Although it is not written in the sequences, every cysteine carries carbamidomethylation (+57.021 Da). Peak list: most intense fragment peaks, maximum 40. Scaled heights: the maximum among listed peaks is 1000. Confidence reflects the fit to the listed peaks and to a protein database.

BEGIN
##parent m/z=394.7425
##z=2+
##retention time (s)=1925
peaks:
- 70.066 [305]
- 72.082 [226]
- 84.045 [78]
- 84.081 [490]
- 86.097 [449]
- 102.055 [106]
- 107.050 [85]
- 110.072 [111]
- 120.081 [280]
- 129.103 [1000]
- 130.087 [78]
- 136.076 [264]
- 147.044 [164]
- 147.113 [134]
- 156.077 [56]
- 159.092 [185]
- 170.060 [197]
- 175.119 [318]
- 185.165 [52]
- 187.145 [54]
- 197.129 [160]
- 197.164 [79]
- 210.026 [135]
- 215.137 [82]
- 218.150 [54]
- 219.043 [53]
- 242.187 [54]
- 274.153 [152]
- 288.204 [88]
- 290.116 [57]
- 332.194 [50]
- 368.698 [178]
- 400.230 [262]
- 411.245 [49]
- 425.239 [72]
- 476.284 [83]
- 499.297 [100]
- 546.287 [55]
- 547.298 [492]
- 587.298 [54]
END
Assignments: 175.119 is y1; 400.230 is y4; 547.298 is y5; 274.153 is y5++; 242.187 is b2; 70.066 is Imm-P; 84.081 is Imm-K-NH3; 86.097 is Imm-L/I; 120.081 is Imm-F
Best match: LKFAGPR
Chance of being right: 45%
Not ruled out: KLFPAGR 15%
More than one sequence is compatible with the scan.
Measured neutral mass: 787.470 Da

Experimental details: The peptides result from digestion with trypsin. Instrument: Q Exactive HF-X, HCD.